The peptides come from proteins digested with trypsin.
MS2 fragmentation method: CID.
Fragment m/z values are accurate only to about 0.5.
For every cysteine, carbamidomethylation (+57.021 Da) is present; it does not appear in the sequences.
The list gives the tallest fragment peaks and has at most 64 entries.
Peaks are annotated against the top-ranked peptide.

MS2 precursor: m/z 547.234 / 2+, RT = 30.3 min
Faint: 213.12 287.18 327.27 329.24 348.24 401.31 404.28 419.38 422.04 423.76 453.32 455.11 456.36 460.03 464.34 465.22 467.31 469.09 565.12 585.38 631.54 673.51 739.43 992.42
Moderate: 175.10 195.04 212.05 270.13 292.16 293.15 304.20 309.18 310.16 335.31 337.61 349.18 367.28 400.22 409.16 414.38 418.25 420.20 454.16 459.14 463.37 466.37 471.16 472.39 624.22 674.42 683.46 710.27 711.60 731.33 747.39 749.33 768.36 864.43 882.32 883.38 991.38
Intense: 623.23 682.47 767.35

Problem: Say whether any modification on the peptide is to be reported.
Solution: None to report.

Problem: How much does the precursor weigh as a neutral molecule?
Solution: From (m/z − 1.00728) × 2 we get 1092.453 Da.

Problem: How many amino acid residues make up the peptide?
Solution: It contains 10 residues.

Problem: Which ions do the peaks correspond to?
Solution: [(175.10, "y1"), (195.04, "b2-NH3"), (212.05, "b2"), (287.18, "y2-NH3"), (304.20, "y2"), (309.18, "b3-H2O"), (310.16, "b3-NH3"), (454.16, "b5-NH3"), (455.11, "b5-NH3 isotope"), (471.16, "b5"), (623.23, "y5"), (624.22, "y5 isotope"), (710.27, "y6"), (749.33, "y7-H2O"), (767.35, "y7"), (768.36, "y7 isotope"), (882.32, "y8"), (883.38, "y8 isotope")]

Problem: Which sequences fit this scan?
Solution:
  NPDGSTSMER (prob. 0.99)